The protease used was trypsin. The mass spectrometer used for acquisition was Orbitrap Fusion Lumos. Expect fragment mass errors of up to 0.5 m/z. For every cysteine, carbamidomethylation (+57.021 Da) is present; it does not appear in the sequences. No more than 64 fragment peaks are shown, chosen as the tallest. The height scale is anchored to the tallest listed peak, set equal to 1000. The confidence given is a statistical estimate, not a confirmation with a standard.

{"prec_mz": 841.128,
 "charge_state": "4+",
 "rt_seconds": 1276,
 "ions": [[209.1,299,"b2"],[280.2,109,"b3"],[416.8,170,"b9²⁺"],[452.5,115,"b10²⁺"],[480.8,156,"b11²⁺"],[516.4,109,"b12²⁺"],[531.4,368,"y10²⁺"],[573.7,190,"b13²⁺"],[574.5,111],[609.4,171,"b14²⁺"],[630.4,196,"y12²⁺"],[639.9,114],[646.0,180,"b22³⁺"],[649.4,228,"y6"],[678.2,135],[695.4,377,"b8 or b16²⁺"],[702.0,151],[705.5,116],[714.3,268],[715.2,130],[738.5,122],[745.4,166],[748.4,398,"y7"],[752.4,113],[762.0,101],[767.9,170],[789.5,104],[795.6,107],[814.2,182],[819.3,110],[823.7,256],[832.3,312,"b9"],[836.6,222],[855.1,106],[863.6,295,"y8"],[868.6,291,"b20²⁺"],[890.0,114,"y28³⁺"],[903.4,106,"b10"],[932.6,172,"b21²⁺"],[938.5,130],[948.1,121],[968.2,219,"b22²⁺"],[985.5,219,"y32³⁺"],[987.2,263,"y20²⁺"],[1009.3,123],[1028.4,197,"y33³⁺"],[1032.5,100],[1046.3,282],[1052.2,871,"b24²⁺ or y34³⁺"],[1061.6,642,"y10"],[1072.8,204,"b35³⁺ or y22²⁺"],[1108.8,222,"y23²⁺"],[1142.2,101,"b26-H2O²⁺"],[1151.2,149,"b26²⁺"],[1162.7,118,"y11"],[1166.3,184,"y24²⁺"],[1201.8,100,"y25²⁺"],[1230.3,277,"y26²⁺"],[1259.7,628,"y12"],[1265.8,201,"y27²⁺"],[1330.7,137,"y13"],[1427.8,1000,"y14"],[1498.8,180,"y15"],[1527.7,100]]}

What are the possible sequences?
AHAEGGGDHAGADAGDSGSDKAPAPTPTDVGSSDRK
Reliability: 0.99
Also possible: n/a

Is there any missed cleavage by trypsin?
n = 2; after K21 and R35.